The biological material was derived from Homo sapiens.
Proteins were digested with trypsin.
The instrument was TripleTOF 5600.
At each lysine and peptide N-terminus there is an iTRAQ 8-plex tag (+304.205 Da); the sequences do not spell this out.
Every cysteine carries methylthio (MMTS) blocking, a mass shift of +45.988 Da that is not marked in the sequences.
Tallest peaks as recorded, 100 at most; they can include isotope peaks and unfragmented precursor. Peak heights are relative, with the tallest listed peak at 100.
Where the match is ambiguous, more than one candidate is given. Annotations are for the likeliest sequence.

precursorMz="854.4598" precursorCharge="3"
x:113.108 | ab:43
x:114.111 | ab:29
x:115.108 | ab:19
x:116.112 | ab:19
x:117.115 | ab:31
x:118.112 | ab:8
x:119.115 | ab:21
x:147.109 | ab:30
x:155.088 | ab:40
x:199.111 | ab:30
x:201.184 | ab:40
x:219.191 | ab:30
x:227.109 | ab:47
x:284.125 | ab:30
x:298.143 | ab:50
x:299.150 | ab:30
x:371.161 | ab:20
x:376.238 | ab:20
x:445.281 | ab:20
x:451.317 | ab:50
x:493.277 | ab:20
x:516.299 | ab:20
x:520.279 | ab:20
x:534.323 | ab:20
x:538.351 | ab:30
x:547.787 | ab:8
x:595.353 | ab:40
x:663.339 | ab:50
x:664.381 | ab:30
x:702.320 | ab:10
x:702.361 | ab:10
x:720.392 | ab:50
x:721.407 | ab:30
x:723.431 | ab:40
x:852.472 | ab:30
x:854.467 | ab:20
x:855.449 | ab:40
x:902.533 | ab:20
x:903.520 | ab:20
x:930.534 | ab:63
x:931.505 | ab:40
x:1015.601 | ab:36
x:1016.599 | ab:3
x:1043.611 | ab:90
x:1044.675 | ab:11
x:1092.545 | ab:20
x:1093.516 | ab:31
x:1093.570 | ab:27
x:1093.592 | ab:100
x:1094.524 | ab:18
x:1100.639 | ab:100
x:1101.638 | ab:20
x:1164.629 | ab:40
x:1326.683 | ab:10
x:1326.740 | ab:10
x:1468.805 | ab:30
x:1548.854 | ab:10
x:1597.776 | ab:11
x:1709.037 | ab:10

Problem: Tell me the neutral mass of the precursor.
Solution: The value is 2560.358 Da, the product of (m/z − 1.00728) and 3.

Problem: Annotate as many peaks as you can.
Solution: 451.317 is y1; 538.351 is y2; 723.431 is y5; 852.472 is y6; 1093.570 is y9; 1164.629 is y10; 534.323 is b3; 720.392 is b5; 930.534 is b7; 1043.611 is b8; 1100.639 is b9; 1326.740 is b11; 1468.805 is b13; 445.281 is b2-H2O; 516.299 is b3-H2O; 702.361 is b5-H2O; 902.533 is a7; 854.467 is p^3+; 284.125 is EGP internal; 298.143 is PEA internal; 371.161 is PSGE internal; 113.108 is tag reporter; 114.111 is tag reporter; 115.108 is tag reporter; 116.112 is tag reporter; 117.115 is tag reporter; 118.112 is tag reporter; 119.115 is tag reporter; 1101.638 is b9 isotope

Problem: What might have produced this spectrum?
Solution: ASAEGPLLGPEAAPSGEGAGSK, probability 0.99